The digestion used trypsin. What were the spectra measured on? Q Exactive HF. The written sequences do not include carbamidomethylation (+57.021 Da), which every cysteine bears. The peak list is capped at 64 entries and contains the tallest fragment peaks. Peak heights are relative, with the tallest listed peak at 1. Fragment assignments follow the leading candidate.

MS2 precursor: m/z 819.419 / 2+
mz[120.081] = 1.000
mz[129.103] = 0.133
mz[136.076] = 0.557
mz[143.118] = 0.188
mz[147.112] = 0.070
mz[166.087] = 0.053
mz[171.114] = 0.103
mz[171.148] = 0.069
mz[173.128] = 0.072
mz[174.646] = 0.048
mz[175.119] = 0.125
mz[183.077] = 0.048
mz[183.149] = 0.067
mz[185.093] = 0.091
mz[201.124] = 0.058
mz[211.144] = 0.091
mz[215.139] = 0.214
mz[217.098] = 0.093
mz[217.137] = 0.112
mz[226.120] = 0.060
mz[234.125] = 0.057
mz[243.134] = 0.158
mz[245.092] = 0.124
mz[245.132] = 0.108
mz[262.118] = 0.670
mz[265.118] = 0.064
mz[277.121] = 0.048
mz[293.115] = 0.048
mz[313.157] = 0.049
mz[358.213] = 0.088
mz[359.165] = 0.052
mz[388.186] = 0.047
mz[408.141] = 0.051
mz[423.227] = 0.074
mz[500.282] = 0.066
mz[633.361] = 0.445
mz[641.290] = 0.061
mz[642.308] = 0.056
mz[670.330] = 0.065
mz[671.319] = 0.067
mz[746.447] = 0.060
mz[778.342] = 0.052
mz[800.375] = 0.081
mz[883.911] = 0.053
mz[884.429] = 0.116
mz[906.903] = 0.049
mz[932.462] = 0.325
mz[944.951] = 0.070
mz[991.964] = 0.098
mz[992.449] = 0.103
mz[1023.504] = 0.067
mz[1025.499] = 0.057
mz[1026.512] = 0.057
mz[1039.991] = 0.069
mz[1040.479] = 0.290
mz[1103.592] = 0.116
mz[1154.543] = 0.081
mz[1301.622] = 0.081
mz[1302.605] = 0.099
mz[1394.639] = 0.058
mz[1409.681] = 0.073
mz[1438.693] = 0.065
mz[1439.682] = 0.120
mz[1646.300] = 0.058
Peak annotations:
147.112 y1
423.227 y3
633.361 y5
746.447 y6
1103.592 y9
243.134 b2
129.103 y1-H2O
388.186 b3-H2O
215.139 a2
358.213 int PLF
408.141 int YED
120.081 Imm-F
136.076 Imm-Y
Rank 1: ELYEDELIPLFEK 99%
Modified residues: none
Molecular formula: C77H116N14O25
Calculated monoisotopic mass: 1636.8236 Da
Backbone bonds with an ion: 6 of 12
Order taken from the database: E1-L2, Y3-E4, D5-L7, P9-L10, F11-E12